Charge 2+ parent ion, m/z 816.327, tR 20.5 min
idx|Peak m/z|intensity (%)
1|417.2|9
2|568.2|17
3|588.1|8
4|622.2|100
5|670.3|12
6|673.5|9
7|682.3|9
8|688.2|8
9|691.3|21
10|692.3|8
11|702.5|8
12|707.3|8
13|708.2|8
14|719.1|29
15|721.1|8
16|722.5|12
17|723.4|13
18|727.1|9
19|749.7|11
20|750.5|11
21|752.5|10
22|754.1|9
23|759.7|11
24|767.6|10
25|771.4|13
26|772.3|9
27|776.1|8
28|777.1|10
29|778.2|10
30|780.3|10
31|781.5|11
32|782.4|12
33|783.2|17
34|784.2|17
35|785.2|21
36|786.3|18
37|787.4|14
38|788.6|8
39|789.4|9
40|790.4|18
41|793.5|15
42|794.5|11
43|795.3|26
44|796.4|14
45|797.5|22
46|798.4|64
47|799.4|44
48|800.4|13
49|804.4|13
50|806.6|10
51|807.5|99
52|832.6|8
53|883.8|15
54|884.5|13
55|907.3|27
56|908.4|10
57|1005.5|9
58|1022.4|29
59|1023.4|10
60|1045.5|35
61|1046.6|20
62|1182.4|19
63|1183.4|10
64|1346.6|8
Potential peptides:
1. QGTYC(cam)DSENC(cam)LER: 99%
Modified residues: carbamidomethylation on C5 and carbamidomethylation on C10
Formula: C63H98N20O27S2
Intensity explained: 28%
Backbone bonds with an ion: 6 of 12
Protein's organism: Mus musculus
Order not shown by the fragments: G2-Y4, S7-E8, N9-C10, L11-R13
Fragment ions: y(3)+ +LER at 417.2 | y(5)+ +NC(cam) at 691.3 | y(7)+ +SE at 907.3 | y(8)+ +D at 1022.4 | y(9)+ +C(cam) at 1182.4 | y(12)++ +GTY at 752.5 | b(6)-H2O+ at 707.3 | b(6)-NH3+ at 708.2 | b(7)-NH3+ at 795.3 | p-H2O++ at 807.5 | y(5)+ isotope at 692.3 | b(7)-NH3+ isotope at 796.4 | y(7)+ isotope at 908.4 | y(8)+ isotope at 1023.4 | y(9)+ isotope at 1183.4

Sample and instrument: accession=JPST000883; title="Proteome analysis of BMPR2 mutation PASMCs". Source organism: Mus musculus. Experimental condition: material: pulmonary artery smooth muscle cells; genotype: BMPR2 mutant, PERK conditional knockout; treatment: hypoxia. Proteolysis was carried out with trypsin. The experiment used Orbitrap Fusion ETD as its mass spectrometer. Expect fragment mass errors of up to 0.5 m/z.